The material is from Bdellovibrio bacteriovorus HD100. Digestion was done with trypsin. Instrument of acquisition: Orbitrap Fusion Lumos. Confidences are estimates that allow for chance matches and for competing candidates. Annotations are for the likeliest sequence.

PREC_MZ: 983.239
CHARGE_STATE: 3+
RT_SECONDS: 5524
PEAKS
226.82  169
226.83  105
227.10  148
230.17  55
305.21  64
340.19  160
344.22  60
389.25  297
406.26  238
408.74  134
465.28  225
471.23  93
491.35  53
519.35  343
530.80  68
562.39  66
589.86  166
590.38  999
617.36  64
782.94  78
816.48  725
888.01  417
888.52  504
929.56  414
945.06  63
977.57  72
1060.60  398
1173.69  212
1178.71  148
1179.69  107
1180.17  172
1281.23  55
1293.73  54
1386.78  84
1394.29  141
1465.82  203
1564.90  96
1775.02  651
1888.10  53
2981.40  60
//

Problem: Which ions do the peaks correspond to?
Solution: 227.10: int PE; 305.21: intact tag; 340.19: int PEI; 389.25: y3; 406.26: b1; 471.23: int PEIM; 491.35: a2; 519.35: b2; 562.39: a3; 589.86: y7^2; 590.38: b3; 617.36: y5; 782.94: y11^2; 816.48: b5; 888.01: y13^2; 888.52: y13^2 isotope; 929.56: b6; 977.57: parent-NH3^3; 1060.60: b7; 1173.69: b8; 1178.71: y7; 1293.73: y8; 1465.82: y10; 1564.90: y11; 1775.02: y13; 1888.10: y14

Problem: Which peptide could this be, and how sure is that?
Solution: [TMTpro]-TLAPEIMIPLVATDK[TMTpro]ELDTLR
Reliability: 0.99
Alternatives: none close

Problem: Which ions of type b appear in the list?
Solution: b1, b2, b3, b5, b6, b7 and b8.

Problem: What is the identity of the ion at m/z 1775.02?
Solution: The annotation at m/z 1775.02 is y13, which stands for the last 13 residues (PLVATDKELDTLR), charge 1+.